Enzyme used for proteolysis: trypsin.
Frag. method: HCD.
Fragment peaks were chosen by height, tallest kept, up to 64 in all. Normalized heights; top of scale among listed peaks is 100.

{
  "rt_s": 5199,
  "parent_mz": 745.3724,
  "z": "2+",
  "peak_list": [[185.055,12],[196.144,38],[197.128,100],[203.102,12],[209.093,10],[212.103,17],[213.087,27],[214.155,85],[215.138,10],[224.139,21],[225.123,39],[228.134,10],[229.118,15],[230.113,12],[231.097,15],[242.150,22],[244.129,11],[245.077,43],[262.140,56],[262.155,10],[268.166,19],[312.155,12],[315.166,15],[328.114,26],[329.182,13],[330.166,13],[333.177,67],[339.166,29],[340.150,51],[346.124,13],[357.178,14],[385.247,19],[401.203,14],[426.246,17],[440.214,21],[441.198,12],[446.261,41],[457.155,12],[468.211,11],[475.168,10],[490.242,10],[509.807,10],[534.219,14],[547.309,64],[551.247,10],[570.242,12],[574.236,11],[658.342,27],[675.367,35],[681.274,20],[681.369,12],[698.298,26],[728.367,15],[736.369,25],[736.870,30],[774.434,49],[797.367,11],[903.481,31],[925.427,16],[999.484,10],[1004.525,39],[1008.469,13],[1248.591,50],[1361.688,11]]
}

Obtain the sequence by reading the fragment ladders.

The precursor at m/z 745.3724 with charge 2+ has a neutral mass of 1488.730 Da.

y series, reading in from the C-terminus, initial value water plus a proton (19.018):
y2 262.140: +243.122 = a gap that may be D + K, or R + S (this step gives no order)
y3 333.177: +71.037 = A
y4 446.261: +113.084 = L/I
y5 547.309: +101.048 = T
y6 675.367: +128.058 = Q
y7 774.434: +99.067 = V
y8 903.481: +129.047 = E
y9 1004.525: +101.044 = T
y11 1248.591: +244.066 = a gap that may be D + E (this step gives no order)
y12 1361.688: +113.097 = L/I
How far from the last y ion to MH+? 128.05 = Q

b series, N-terminal residue first, counted from a proton (1.007):
b2 242.150: +241.143 = a gap that may be L/I + Q (this step gives no order)
b3 357.178: +115.028 = D

Given the precursor mass, the b ion at 357.178 and the y ion at 1004.525 break bonds that are 129.04 apart: E

Result: QLDETEVQTLA[243.122], incomplete where a mass is shown. I and L are not distinguished.

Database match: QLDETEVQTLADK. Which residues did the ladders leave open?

DK accounts for the 243.122 gap (calc. 243.122).
Peptide mass: 1488.731 Da (calculated).

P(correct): 99%
Marked peaks: 197.13 -> internal TL-H2O, 203.10 -> internal ET-CO, 212.10 -> internal QT-H2O, 213.09 -> internal ET-H2O, 214.16 -> a2+, 215.14 -> internal TL, 224.14 -> b2-H2O+, 225.12 -> b2-NH3+, 228.13 -> internal VQ, 229.12 -> internal LD, 230.11 -> internal QT, 231.10 -> internal ET, 242.15 -> b2+, 244.13 -> y2-H2O+, 245.08 -> internal DE, 262.14 -> y2+, 312.16 -> internal TEV-H2O, 315.17 -> y3-H2O+, 328.11 -> internal DET-H2O, 329.18 -> a3+, 330.17 -> internal TEV, 333.18 -> y3+, 339.17 -> b3-H2O+, 340.15 -> b3-NH3+, 346.12 -> internal DET, 357.18 -> b3+, 401.20 -> internal TLAD, 446.26 -> y4+, 468.21 -> b4-H2O+, 475.17 -> internal DETE, 547.31 -> y5+, 570.24 -> b5-NH3+, 658.34 -> y6-NH3+, 675.37 -> y6+, 698.30 -> b6-H2O+, 736.37 -> precursor-H2O++, 736.87 -> precursor-H2O++ M+1, 774.43 -> y7+, 797.37 -> b7-H2O+, 903.48 -> y8+, 925.43 -> b8-H2O+, 1004.53 -> y9+, 1248.59 -> y11+, 1361.69 -> y12+